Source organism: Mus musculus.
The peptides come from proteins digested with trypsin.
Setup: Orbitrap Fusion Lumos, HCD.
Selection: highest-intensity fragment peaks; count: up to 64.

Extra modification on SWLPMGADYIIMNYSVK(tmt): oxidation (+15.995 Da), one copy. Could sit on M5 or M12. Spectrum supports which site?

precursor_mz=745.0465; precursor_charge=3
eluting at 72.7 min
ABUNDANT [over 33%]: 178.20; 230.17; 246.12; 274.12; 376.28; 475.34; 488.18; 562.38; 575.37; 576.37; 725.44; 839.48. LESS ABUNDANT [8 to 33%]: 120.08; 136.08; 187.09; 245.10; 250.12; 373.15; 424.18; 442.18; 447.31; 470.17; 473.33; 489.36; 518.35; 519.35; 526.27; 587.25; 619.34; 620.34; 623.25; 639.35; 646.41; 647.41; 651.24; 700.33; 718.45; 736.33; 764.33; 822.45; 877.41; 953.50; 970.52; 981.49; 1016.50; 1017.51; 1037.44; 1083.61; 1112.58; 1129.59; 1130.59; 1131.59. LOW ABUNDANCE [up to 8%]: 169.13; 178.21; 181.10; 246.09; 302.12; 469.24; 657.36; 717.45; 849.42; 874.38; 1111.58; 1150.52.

The residue carrying it is M5: SWLPM(ox)GADYIIMNYSVK(tmt). Take y(6) at 970.52, b(9) at 1037.44 and y(7) at 1083.61: this evidence fits M5 and not M12.

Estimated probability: 0.95
Peak assignments:
- immonium Y, 136.08
- intact tag, 230.17
- internal-PM(ox), 245.10
- internal-MN, 246.09
- a(2), 246.12
- b(2), 274.12
- internal-PM(ox)G, 302.12
- internal-PM(ox)GA, 373.15
- y(1), 376.28
- y(2), 475.34
- internal-PM(ox)GAD, 488.18
- y(3), 562.38
- internal-PM(ox)GADY, 651.24
- y(4), 725.44
- y(5)-NH3, 822.45
- y(5), 839.48
- b(8), 874.38
- y(6)-NH3, 953.50
- y(6), 970.52
- b(9), 1037.44
- y(7), 1083.61
- b(10), 1150.52